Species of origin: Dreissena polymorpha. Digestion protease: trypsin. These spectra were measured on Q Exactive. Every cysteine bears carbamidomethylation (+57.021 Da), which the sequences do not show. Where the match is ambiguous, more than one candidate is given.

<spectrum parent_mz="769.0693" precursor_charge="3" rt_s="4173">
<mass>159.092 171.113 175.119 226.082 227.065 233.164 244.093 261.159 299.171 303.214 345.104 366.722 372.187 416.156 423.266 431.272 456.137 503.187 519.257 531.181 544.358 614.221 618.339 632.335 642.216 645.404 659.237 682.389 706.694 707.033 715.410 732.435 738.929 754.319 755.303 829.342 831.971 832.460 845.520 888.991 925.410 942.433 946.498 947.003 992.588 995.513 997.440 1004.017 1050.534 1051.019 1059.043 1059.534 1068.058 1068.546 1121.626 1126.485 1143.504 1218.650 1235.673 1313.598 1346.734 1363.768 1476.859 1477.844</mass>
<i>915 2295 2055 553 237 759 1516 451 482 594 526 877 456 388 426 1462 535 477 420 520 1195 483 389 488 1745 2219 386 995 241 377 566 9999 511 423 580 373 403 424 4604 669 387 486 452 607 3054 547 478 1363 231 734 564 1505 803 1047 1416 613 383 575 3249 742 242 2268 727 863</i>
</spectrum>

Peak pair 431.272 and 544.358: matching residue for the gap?
Peak-to-peak difference 113.086; matches leucine or isoleucine (L/I), residue mass 113.084.

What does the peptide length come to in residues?
Number of residues: 19.

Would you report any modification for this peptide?
No, nothing to report.

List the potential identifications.
AVQDDNWLKNEFISTIQKR
Confidence: secure, 99%

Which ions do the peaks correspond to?
- 175.12: y1
- 303.21: y2
- 431.27: y3
- 544.36: y4
- 645.40: y5
- 732.44: y6
- 366.72: y6++
- 845.52: y7
- 423.27: y7++
- 992.59: y8
- 1121.63: y9
- 1235.67: y10
- 618.34: y10++
- 1363.77: y11
- 682.39: y11++
- 1476.86: y12
- 738.93: y12++
- 831.97: y13++
- 888.99: y14++
- 946.50: y15++
- 1004.02: y16++
- 171.11: b2
- 299.17: b3
- 829.34: b7
- 942.43: b8
- 715.41: y6-NH3
- 1218.65: y10-NH3
- 1346.73: y11-NH3
- 995.51: y16-NH3++
- 1059.04: y17-H2O++
- 1059.53: y17-NH3++
- 925.41: b8-NH3
- 233.16: FI-CO internal
- 244.09: QD internal
- 261.16: FI internal
- 345.10: DDN internal
- 372.19: KNE internal
- 416.16: DNW internal
- 519.26: KNEF internal
- 531.18: DDNW internal
- 159.09: imm W
- 947.00: y15++ 13C